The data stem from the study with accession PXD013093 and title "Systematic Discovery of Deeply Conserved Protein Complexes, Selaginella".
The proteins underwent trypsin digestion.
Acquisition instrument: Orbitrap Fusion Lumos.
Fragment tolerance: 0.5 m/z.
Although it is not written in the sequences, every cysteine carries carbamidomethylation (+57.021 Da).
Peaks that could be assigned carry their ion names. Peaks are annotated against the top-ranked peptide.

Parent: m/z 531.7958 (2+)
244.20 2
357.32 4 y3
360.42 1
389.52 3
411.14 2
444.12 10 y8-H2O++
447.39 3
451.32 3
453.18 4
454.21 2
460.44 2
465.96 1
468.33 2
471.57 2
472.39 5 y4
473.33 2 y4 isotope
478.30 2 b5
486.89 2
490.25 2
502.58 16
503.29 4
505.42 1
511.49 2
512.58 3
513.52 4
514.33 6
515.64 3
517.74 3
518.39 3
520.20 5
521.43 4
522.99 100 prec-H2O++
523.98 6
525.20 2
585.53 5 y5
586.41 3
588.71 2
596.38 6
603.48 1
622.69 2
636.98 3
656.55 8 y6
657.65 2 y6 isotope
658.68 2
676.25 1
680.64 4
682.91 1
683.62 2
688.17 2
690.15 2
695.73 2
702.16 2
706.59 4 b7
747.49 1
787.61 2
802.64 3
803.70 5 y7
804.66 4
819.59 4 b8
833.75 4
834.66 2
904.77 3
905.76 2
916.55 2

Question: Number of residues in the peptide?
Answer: Residues: 10.

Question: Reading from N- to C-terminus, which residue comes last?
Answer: Lysine, symbol K.

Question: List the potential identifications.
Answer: TGTFALDLPK
Reliability: 99%
Alternatives: n/a

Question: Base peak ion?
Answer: For m/z 522.99, the assignment is prec-H2O++: the whole peptide after loss of water.

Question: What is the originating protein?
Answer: Photosystem II CP47 reaction center protein (psbB, C7B2H2), residues 128 to 137.

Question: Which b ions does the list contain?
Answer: b5, b7 and b8.

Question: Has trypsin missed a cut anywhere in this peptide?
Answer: Zero.